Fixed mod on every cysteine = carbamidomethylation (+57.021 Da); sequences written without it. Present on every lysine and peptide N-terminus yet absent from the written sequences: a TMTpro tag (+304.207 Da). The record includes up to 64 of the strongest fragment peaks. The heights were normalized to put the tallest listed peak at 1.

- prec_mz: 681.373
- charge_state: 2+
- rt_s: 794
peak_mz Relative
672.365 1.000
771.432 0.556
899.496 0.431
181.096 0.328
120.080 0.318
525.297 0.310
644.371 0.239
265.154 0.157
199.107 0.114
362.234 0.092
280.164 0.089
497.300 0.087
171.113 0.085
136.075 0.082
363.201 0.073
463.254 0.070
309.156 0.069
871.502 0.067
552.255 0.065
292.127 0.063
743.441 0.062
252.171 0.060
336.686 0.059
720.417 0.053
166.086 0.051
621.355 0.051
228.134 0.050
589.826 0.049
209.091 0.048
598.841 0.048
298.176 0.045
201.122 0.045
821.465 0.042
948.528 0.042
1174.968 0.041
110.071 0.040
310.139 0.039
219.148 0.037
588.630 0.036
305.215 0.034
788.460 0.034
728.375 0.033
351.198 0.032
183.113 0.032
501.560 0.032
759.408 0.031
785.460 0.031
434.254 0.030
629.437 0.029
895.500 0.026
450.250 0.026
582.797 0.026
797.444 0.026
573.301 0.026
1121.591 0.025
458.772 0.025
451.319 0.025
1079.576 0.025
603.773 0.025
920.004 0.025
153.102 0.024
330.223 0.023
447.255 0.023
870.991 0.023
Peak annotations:
- y1, 166.09
- y2, 265.15
- y4, 463.25
- b1, 362.23
- b2, 525.30
- b3, 672.37
- b4, 771.43
- b5, 899.50
- y5-H2O, 573.30
- b7-H2O, 1079.58
- a2, 497.30
- a3, 644.37
- a4, 743.44
- a5, 871.50
- internal PT-CO, 171.11
- internal PT-H2O, 181.10
- internal TV-H2O, 183.11
- internal PT, 199.11
- internal TV, 201.12
- internal VQ, 228.13
- internal PTV-H2O, 280.16
- internal PTV, 298.18
- immonium F, 120.08
- immonium Y, 136.08
- intact tag, 305.22
Proposed peptides: {"GYFVQPTVF": "99%"}
PTMs: only the fixed ones
Elemental formula: C61[13C]7H97N11[15N]2O16
Calculated monoisotopic mass: 1360.7352 Da
Intensity explained: 75%
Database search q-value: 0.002
From protein: Aldehyde dehydrogenase 1A1 (ALDH1A1, P00352)
Order not shown by the fragments: P6-T7

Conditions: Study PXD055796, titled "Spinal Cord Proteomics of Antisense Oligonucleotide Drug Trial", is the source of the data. The sample was prepared from Homo sapiens. The sample: run type: fraction series; material: spinal cord tissue; extract: high-pH reversed-phase peptide fraction; fraction: 05. The enzyme used for digestion was trypsin. Which instrument and fragmentation? Orbitrap Astral and HCD.